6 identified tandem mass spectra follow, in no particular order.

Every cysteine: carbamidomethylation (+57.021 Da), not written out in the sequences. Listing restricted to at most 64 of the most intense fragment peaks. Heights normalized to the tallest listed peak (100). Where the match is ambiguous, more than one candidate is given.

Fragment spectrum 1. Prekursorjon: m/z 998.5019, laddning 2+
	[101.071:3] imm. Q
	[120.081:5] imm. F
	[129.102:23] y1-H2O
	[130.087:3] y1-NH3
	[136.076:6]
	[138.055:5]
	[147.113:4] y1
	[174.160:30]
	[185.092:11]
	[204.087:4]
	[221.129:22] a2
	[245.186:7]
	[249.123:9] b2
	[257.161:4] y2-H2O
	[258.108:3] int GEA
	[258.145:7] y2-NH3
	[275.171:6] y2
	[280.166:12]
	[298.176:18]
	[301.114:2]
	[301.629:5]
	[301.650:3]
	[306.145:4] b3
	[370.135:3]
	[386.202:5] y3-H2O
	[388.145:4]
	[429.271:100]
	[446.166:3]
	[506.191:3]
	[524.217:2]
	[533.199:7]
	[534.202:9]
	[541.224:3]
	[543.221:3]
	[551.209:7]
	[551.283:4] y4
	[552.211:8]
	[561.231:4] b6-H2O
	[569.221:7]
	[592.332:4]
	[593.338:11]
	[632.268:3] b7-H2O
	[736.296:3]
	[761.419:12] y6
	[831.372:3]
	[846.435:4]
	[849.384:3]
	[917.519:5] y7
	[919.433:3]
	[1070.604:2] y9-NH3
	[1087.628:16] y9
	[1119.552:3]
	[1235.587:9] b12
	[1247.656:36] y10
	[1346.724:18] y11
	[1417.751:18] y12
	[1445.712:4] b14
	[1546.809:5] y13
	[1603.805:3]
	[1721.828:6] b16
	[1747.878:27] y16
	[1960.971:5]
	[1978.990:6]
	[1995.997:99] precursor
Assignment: TFGSGEAVCGLRPLFEQK
Conf.: 99%

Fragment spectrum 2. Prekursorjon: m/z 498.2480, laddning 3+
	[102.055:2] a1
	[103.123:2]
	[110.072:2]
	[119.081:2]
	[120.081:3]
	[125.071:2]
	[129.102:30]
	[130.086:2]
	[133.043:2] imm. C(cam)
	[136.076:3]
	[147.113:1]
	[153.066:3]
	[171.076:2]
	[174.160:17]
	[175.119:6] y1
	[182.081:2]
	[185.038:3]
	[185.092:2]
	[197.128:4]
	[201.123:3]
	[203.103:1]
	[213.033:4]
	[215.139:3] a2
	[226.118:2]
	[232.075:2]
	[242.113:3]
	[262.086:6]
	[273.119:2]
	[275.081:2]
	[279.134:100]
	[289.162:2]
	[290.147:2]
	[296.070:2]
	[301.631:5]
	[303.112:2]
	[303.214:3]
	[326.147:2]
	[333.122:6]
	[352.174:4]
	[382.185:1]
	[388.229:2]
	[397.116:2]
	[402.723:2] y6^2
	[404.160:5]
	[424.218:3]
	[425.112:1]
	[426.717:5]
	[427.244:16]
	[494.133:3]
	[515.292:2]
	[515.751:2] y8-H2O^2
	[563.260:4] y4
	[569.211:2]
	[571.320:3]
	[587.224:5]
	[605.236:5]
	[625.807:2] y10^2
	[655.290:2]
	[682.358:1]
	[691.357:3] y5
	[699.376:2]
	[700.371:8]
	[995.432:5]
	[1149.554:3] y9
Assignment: ELTTEDIKDCLR
Conf.: 90%

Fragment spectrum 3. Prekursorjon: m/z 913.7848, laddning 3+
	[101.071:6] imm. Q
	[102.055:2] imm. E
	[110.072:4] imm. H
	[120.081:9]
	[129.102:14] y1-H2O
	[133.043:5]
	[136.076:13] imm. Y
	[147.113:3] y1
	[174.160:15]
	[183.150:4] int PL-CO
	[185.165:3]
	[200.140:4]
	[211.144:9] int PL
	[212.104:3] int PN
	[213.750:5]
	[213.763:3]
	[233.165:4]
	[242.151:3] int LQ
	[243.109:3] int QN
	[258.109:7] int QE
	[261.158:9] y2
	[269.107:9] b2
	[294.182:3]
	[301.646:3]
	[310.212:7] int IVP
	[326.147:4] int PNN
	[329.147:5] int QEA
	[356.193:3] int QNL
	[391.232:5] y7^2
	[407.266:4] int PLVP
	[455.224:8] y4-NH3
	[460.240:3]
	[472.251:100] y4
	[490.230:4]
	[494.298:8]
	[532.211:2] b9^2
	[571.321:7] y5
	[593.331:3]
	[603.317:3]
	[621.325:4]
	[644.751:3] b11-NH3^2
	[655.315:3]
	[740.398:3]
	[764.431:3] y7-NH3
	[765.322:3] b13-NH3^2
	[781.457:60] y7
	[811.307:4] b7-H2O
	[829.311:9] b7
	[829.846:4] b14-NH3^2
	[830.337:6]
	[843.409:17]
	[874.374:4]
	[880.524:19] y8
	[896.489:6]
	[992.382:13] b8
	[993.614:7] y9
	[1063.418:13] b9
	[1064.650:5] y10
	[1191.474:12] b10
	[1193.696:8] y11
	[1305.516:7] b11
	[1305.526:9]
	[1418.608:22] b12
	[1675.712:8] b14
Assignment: MHQDSTEYAQNLQEAIVPLVPNNK
Conf.: 99%

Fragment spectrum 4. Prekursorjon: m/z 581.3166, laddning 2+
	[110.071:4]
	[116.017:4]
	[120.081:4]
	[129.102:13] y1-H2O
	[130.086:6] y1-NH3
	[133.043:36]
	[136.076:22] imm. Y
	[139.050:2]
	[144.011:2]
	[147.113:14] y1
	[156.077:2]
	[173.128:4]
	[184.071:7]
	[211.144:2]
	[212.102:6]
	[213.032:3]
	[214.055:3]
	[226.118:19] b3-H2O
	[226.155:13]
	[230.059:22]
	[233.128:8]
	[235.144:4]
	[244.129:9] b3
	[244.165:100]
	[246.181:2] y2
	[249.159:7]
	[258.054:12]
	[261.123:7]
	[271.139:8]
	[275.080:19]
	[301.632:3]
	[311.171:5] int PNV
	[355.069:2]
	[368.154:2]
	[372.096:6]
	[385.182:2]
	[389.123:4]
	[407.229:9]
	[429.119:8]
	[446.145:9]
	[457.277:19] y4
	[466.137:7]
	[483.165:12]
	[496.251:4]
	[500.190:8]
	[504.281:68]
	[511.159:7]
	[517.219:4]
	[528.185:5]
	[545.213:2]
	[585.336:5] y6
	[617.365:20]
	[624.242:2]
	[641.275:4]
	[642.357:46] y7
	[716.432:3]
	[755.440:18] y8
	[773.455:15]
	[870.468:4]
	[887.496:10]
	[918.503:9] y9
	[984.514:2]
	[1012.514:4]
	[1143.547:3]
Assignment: GSVYLGGAPNVK
Conf.: 99%

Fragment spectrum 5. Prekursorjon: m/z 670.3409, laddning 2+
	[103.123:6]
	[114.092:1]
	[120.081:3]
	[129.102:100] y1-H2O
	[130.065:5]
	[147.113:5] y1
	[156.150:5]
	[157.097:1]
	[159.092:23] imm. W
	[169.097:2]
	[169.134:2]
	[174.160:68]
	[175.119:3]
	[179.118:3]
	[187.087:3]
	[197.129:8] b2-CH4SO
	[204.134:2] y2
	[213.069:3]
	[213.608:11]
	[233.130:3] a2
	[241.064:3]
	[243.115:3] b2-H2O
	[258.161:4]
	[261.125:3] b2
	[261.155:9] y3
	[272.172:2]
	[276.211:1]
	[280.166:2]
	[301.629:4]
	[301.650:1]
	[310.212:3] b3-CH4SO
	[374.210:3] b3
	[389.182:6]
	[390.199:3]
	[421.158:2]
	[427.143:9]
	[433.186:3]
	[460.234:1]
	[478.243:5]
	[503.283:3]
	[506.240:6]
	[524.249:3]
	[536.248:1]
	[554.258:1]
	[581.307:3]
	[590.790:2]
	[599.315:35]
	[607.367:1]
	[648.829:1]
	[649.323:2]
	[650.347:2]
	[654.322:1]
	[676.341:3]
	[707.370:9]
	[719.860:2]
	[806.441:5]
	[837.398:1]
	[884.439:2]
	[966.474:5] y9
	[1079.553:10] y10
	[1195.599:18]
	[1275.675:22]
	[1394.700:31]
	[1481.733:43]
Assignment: M[Oxidation]ILSTISWMGGK
Conf.: 90%

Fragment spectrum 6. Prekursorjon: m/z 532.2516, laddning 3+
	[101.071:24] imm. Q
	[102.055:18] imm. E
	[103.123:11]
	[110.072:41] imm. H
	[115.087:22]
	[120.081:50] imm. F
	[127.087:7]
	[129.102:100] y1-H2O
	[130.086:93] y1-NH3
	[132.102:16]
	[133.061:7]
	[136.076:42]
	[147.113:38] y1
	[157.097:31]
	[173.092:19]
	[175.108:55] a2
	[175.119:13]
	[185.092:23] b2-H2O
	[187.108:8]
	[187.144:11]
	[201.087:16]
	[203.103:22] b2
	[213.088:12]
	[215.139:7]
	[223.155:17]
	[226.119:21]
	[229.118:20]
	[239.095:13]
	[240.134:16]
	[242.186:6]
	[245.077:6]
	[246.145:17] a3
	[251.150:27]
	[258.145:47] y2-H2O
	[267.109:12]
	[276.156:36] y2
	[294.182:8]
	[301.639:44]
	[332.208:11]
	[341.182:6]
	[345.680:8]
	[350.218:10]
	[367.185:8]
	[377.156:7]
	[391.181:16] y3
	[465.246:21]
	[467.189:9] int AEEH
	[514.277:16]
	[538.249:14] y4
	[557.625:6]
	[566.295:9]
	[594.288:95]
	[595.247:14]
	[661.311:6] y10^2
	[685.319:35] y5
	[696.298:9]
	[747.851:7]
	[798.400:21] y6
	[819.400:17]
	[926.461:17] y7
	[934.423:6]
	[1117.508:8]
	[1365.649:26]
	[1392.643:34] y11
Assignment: TTAEEHQIFFDEK
Conf.: 99%

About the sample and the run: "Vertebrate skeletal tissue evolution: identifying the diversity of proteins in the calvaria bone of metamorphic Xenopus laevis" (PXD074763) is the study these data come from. This one is from Xenopus laevis. Protease: trypsin. Recorded on Q Exactive HF-X. These are deconvoluted peaks, so an ion of higher charge, the precursor included, can appear at its 1+ m/z.